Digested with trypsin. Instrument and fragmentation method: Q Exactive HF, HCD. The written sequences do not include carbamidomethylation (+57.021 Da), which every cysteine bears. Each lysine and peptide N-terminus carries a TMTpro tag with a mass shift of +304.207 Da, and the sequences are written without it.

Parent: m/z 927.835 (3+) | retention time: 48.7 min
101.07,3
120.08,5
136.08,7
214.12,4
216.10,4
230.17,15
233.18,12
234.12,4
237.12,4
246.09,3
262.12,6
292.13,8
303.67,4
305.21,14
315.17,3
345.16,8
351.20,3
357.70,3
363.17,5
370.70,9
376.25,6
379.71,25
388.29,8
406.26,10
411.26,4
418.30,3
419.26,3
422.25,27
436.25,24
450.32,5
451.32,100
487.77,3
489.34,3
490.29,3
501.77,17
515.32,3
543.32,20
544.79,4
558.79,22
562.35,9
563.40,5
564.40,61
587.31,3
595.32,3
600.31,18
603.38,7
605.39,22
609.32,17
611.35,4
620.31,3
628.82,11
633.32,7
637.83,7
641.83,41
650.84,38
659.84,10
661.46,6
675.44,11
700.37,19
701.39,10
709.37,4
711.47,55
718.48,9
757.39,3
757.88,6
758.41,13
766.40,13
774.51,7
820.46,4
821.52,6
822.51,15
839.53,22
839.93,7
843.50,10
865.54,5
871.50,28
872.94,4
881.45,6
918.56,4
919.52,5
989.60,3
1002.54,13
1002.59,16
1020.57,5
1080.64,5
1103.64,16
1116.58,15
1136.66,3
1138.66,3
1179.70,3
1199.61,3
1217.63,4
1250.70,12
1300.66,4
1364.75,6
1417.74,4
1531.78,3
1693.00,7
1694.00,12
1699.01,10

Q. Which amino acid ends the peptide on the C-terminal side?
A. K, lysine.

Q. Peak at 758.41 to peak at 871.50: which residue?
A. The two peaks differ by 113.09; this matches leucine or isoleucine (L/I), residue mass 113.08.

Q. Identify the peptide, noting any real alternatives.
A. THGTGIMNTTVNFTYQFLK 99%

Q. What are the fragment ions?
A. 451.32 y1, 564.40 y2, 711.47 y3, 839.53 y4, 1002.59 y5, 1103.64 y6, 1364.75 y8, 406.26 b1, 543.32 b2, 701.39 b4, 351.20 b4^2+, 758.41 b5, 379.71 b5^2+, 871.50 b6, 436.25 b6^2+, 1002.54 b7, 501.77 b7^2+, 1116.58 b8, 558.79 b8^2+, 1217.63 b9, 609.32 b9^2+, 659.84 b10^2+, 1417.74 b11, 709.37 b11^2+, 1531.78 b12, 766.40 b12^2+, 839.93 b13^2+, 821.52 y4-H2O, 822.51 y4-NH3, 370.70 b5-H2O^2+, 1199.61 b9-H2O, 600.31 b9-H2O^2+, 1300.66 b10-H2O, 650.84 b10-H2O^2+, 700.37 b11-H2O^2+, 757.39 b12-H2O^2+, 757.88 b12-NH3^2+, 881.45 b14-H2O^2+, 515.32 a2, 843.50 a6, 214.12 int. VN, 216.10 int. NT, 234.12 int. NF-CO, 246.09 int. MN, 262.12 int. NF, 292.13 int. YQ, 315.17 int. TVN, 345.16 int. NFT-H2O, 363.17 int. NFT, 101.07 Q immonium, 120.08 F immonium, 136.08 Y immonium, 305.21 whole tag

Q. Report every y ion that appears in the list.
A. y1, y2, y3, y4, y5, y6 and y8.

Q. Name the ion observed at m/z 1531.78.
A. The peak at m/z 1531.78 belongs to b12, i.e. the first 12 residues (THGTGIMNTTVN), charge 1+.